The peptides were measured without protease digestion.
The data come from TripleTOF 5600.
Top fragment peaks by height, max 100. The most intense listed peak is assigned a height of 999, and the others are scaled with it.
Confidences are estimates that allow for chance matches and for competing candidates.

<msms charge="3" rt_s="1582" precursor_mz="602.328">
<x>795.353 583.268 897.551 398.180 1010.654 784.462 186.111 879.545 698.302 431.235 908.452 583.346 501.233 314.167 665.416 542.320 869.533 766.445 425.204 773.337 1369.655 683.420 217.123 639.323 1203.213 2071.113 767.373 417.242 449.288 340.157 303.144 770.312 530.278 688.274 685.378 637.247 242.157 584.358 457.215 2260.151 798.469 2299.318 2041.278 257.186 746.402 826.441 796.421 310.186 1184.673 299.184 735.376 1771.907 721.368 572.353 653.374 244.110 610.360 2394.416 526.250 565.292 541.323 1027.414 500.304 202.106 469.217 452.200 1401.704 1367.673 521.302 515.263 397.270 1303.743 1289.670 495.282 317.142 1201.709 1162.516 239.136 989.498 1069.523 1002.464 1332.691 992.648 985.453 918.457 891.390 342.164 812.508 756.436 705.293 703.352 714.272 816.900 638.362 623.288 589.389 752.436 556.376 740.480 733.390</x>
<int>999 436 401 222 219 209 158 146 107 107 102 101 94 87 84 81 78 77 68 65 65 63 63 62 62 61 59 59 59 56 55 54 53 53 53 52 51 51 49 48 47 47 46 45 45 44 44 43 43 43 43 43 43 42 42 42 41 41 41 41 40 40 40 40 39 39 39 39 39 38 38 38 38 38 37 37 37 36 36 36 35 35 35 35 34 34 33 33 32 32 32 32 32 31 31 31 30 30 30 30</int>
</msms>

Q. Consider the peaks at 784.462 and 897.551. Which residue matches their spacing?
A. A difference of 113.089 is observed; it matches leucine or isoleucine (L/I), residue mass 113.084.

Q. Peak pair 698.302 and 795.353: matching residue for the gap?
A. That is a gap of 97.051, so it matches proline (P) (residue mass 97.053).

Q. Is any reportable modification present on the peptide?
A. No, none to report.

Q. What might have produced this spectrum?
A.
1. VVDLKQTIIPDYRNM (99%)

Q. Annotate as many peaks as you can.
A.
b3: 314.167
y6++: 398.180
b8++: 449.288
y4: 583.268
b6-H2O: 665.416
b6: 683.420
y5: 698.302
y12++: 746.402
b7-H2O: 766.445
b7: 784.462
y6: 795.353
b8-H2O: 879.545
y7-NH3: 891.390
b8: 897.551
y7: 908.452
b9-H2O: 992.648
b9: 1010.654

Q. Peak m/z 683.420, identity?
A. m/z 683.420: b6, the first 6 residues (VVDLKQ), charge 1+.

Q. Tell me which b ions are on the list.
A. b3, b6, b7, b8 and b9.